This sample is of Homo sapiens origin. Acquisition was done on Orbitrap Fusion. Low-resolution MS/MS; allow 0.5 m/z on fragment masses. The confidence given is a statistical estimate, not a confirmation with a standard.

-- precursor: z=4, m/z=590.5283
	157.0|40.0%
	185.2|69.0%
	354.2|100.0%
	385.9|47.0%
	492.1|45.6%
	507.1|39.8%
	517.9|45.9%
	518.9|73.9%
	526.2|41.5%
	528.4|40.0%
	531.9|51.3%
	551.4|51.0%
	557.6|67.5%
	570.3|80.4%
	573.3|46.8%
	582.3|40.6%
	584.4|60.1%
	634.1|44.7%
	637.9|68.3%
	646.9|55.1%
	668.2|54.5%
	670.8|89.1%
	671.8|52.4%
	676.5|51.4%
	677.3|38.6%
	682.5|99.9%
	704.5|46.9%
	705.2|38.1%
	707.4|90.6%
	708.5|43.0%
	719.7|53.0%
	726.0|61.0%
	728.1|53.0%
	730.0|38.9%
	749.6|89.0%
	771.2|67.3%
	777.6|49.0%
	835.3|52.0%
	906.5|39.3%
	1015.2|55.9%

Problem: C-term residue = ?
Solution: Arginine, i.e. R.

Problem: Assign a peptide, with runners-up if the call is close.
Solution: IAM[Oxidation]ENDDGR[Label:13C(6)15N(4)]TEEEK[Label:13C(6)15N(2)]HSAVQR[Label:13C(6)15N(4)]
Confidence: firm, 99%
Not ruled out: n/a

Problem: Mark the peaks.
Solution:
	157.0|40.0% [a2 or y2 2+]
	185.2|69.0% [y1 or b2]
	354.2|100.0% [unassigned]
	385.9|47.0% [unassigned]
	492.1|45.6% [unassigned]
	507.1|39.8% [unassigned]
	517.9|45.9% [unassigned]
	518.9|73.9% [unassigned]
	526.2|41.5% [unassigned]
	528.4|40.0% [unassigned]
	531.9|51.3% [unassigned]
	551.4|51.0% [unassigned]
	557.6|67.5% [y14 3+]
	570.3|80.4% [y5]
	573.3|46.8% [unassigned]
	582.3|40.6% [unassigned]
	584.4|60.1% [unassigned]
	634.1|44.7% [unassigned]
	637.9|68.3% [unassigned]
	646.9|55.1% [unassigned]
	668.2|54.5% [unassigned]
	670.8|89.1% [unassigned]
	671.8|52.4% [unassigned]
	676.5|51.4% [unassigned]
	677.3|38.6% [unassigned]
	682.5|99.9% [unassigned]
	704.5|46.9% [unassigned]
	705.2|38.1% [unassigned]
	707.4|90.6% [y6]
	708.5|43.0% [y6 13C]
	719.7|53.0% [unassigned]
	726.0|61.0% [y18 3+ or b19 3+]
	728.1|53.0% [unassigned]
	730.0|38.9% [unassigned]
	749.6|89.0% [y12 2+ or y19 3+]
	771.2|67.3% [unassigned]
	777.6|49.0% [unassigned]
	835.3|52.0% [y14 2+]
	906.5|39.3% [unassigned]
	1015.2|55.9% [unassigned]

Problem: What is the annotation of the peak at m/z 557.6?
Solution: m/z 557.6 represents y14 3+, namely the last 14 residues (DGRTEEEKHSAVQR), charge 3+.

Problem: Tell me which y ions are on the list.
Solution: y5, y6 and y14.

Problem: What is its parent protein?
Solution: Ataxin-2-like protein (ATXN2L, Q8WWM7), residues 313 to 332.